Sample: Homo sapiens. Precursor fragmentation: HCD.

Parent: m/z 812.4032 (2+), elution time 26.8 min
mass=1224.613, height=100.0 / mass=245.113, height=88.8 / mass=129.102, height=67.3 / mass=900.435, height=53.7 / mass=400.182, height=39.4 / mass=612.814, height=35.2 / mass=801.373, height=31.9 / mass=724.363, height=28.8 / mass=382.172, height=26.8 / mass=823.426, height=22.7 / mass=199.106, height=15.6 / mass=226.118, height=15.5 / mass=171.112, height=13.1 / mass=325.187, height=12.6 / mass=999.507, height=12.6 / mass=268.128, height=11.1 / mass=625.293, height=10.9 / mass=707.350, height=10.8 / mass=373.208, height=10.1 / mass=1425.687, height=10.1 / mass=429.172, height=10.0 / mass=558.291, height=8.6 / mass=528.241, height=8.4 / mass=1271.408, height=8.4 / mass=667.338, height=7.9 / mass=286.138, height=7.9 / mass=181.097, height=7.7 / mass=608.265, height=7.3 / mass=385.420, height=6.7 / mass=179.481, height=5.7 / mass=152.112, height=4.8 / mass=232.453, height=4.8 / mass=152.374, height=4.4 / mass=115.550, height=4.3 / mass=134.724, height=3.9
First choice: PTSNPQVVNEGGAKPE [0.99]
PTMs: none
Chemical formula: C68H110N20O26
Mass error: +1.1 ppm
Source protein: THUMP domain-containing protein 1 (THUMPD1, Q9NXG2)
Measured neutral mass: 1622.792 Da
Assignments: 171.11 (a2), 181.10 (b2-H2O), 199.11 (b2), 226.12 (int. PQ), 245.11 (y2), 268.13 (b3-H2O), 286.14 (b3), 325.19 (int. PQV), 373.21 (y3), 382.17 (b4-H2O), 400.18 (b4), 558.29 (y6), 608.27 (b6-NH3), 612.81 (y12++), 625.29 (b6), 667.34 (int. PQVVNE), 724.36 (b7), 801.37 (y8), 823.43 (b8), 900.44 (y9), 999.51 (y10), 1224.61 (y12), 1425.69 (y14)